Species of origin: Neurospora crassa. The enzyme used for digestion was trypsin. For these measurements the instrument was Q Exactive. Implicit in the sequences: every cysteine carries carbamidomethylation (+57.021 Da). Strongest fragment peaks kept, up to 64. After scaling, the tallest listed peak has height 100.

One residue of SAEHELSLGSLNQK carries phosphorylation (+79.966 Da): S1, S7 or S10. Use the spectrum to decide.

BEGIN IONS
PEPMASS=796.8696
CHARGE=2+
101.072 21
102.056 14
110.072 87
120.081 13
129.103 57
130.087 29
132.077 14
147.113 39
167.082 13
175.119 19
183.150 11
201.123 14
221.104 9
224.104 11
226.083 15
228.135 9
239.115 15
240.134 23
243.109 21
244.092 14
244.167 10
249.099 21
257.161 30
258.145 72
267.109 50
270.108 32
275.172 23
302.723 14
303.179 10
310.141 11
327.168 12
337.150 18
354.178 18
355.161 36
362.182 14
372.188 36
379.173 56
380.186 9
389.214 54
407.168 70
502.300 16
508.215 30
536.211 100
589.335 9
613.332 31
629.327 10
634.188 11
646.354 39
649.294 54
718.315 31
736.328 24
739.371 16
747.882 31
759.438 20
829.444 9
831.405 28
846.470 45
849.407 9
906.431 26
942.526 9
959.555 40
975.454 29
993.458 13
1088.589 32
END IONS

Ion(s) y8 at 846.470, y9 at 959.555 and y10 at 1088.589: match for S1, no match for S7. Ion evidence (y6 at 646.354, y8 at 846.470 and y9 at 959.555) fits S1, not S10. Site assignment: S1 (S[+79.9663]AEHELSLGSLNQK).

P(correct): 0.99
Fragment ions:
mz,ion
101.072,Imm-Q
102.056,Imm-E
110.072,Imm-H
129.103,y1-H2O
130.087,y1-NH3
147.113,y1
201.123,int. LS
228.135,int. LN
239.115,int. EH-CO
243.109,int. NQ
249.099,int. EH-H2O
257.161,y2-H2O
258.145,y2-NH3
267.109,int. EH
270.108,b3-H3PO4
275.172,y2
372.188,y3-NH3
389.214,y3
407.168,b4-H3PO4
502.300,y4
536.211,b5-H3PO4
589.335,y5
613.332,y11^2
629.327,y6-NH3
634.188,b5
646.354,y6
649.294,b6-H3PO4
736.328,b7-H3PO4
747.882,parent-H3PO4^2
759.438,y7
829.444,y8-NH3
846.470,y8
849.407,b8-H3PO4
906.431,b9-H3PO4
942.526,y9-NH3
959.555,y9
993.458,b10-H3PO4
1088.589,y10